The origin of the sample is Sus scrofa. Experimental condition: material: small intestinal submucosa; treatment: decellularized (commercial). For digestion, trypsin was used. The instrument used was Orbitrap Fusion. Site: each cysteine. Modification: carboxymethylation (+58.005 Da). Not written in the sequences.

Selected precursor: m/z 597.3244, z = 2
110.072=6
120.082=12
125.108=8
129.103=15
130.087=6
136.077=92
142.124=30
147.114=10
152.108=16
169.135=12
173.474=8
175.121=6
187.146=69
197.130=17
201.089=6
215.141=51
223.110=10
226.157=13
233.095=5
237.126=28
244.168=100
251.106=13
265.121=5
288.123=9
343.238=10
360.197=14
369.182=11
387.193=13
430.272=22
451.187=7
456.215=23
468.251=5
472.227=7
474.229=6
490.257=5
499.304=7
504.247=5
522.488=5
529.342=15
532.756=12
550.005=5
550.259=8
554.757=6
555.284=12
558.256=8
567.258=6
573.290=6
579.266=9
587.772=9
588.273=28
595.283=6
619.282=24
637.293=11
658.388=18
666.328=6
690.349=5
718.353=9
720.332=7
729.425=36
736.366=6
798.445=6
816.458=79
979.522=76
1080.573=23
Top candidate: LTYSAEVSVPK
Probability: 0.99
PTMs: none; Error: +0.2 ppm; Intensity explained: 68%; Observed mass: 1192.634 Da; Stretches of unproven order: none
Annotated peaks: 129.103: y1-H2O; 130.087: y1-NH3; 136.077: imm Y; 147.114: y1; 187.146: a2; 197.130: b2-H2O; 201.089: internal AE; 215.141: b2; 223.110: internal YS-CO; 226.157: y2-H2O; 233.095: internal YS-H2O; 237.126: internal TY-CO; 244.168: y2; 251.106: internal YS; 265.121: internal TY; 288.123: internal SAE; 343.238: y3; 360.197: b3-H2O; 387.193: internal SAEV; 430.272: y4; 451.187: internal YSAE; 529.342: y5; 658.388: y6; 729.425: y7; 798.445: y8-H2O; 816.458: y8; 979.522: y9; 1080.573: y10